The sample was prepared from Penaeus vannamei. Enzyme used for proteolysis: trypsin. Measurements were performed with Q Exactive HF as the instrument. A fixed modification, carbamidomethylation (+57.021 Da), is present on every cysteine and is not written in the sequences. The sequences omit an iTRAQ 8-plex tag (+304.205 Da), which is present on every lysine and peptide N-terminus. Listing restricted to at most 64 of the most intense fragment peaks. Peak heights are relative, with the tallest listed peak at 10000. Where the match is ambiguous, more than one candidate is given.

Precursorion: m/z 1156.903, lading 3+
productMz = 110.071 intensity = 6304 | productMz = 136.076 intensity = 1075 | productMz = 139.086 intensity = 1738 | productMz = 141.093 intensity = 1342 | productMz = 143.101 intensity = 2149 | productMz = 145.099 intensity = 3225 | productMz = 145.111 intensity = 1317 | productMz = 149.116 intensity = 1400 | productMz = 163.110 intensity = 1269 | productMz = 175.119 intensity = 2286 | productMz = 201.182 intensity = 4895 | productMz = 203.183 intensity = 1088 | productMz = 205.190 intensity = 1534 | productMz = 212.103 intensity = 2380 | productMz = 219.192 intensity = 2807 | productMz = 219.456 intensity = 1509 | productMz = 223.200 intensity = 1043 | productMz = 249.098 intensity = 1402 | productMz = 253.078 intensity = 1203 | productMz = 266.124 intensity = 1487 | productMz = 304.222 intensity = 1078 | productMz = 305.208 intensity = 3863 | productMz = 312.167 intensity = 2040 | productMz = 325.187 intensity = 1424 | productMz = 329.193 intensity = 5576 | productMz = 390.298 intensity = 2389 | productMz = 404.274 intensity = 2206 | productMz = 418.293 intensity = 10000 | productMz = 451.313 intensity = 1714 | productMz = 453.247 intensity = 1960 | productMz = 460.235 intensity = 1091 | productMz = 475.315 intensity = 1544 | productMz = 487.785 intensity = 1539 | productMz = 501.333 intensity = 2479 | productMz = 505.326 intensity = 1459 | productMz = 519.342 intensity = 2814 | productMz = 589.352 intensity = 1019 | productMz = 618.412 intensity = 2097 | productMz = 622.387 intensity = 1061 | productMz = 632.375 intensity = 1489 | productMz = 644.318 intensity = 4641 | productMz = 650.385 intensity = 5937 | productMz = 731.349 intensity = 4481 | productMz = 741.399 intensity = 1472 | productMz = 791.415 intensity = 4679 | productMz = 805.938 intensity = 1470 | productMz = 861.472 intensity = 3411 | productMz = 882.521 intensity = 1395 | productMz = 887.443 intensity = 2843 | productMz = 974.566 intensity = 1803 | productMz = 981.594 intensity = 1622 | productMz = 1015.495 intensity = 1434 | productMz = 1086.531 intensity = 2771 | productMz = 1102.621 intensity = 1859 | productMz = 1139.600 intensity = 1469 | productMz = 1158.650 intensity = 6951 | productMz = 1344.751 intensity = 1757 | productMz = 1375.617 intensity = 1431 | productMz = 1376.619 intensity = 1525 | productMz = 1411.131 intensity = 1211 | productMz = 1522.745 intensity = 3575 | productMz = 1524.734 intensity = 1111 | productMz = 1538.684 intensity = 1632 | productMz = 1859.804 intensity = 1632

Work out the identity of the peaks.
110.071 immonium H, 136.076 immonium Y, 175.119 y1, 212.103 int. PN, 266.124 int. HQ, 312.167 y3-NH3, 325.187 int. PNI, 329.193 y3, 390.298 a1, 418.293 b1, 453.247 int. PNIQ, 460.235 y4, 501.333 b2-H2O, 519.342 b2, 622.387 a3, 632.375 b3-H2O, 644.318 y6, 650.385 b3, 731.349 y7, 741.399 b10(2+), 861.472 b5, 887.443 y9, 974.566 b6, 1015.495 y10, 1086.531 y11, 1102.621 b7, 1344.751 b9, 1375.617 y13, 1376.619 y13+i, 1538.684 y14, 1859.804 y17

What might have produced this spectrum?
1. LTMPNIQIEHQGTYYCEAQGVSPSMPGR (0.90)

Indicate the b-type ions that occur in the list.
b1, b2, b3, b5, b6, b7, b9 and b10.

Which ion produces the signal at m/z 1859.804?
Assignment for m/z 1859.804: y17, i.e. the last 17 residues (GTYYCEAQGVSPSMPGR), charge 1+.

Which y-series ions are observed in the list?
y1, y3, y4, y6, y7, y9, y10, y11, y13, y14 and y17.